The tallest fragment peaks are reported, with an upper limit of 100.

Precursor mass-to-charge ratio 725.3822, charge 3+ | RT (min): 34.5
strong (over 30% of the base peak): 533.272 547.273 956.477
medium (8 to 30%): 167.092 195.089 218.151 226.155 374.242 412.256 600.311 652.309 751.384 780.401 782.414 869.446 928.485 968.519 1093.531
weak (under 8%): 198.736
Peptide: SLRAGDELGGHIVSGHVDGVAK (prob. 90%)
Mods: none; Formula: C92H152N30O31; Precursor mass error: +0.4 ppm; Intensity explained: 72%; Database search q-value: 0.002; From protein: Riboflavin synthase (SAMN04488557_1925, A0A1I7NF82); Observed mass: 2173.125 Da; Order not fixed by the main ion series: S1-D6, E7-G10, G15-D18, G19-V20, A21-K22
Fragment annotation: 218.151 = y2+ | 374.242 = y4+ | 782.414 = y8+ | 869.446 = y9+ | 968.519 = y10+ | 600.311 = b6+ | 956.477 = b10+ | 1093.531 = b11+ | 547.273 = b11++ | 928.485 = a10+ | 167.092 = int(GH-CO) | 195.089 = int(GH)

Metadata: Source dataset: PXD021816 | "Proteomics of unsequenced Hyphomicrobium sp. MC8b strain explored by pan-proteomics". Organism: Hyphomicrobium sp. MC8b. The sample: strain: MC8b; material: cells; medium: mineral minimal medium; time: exponential phase; genome: PRJEB40967. Protease: trypsin. Measured on Q Exactive HF.